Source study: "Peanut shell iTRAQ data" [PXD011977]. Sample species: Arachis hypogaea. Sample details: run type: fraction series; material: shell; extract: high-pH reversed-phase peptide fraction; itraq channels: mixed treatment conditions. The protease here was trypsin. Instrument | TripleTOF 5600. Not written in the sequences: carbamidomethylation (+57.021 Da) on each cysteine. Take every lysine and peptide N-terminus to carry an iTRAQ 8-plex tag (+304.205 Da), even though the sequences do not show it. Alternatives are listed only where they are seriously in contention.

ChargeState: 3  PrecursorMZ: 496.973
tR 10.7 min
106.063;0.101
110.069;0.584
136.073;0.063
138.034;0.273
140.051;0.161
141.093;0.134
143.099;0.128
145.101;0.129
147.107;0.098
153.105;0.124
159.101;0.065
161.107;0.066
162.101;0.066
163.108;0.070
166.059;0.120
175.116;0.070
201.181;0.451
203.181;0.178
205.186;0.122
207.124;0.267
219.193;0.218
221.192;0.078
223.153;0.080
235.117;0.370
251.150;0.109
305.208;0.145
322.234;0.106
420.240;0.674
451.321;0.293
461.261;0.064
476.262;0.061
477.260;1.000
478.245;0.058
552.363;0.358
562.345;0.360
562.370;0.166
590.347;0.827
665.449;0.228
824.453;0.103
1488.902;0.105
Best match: DGIPHLTK
How sure: 0.99
Runners-up: none found
Formula: C53[13C]14H113N17[15N]2O18 | Matched intensity: 62% | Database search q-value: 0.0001 | Observed mass: 1487.897 Da | Residues whose order the peaks leave open: P4-H5
Ions assigned: y1 at 451.321 | y2 at 552.363 | y3 at 665.449 | b1 at 420.240 | b2 at 477.260 | b3 at 590.347 | b5 at 824.453 | a3 at 562.345 | parent at 1488.902 | internal PH-CO at 207.124 | internal HL-CO at 223.153 | internal PH at 235.117 | internal HL at 251.150 | imm(H) at 110.069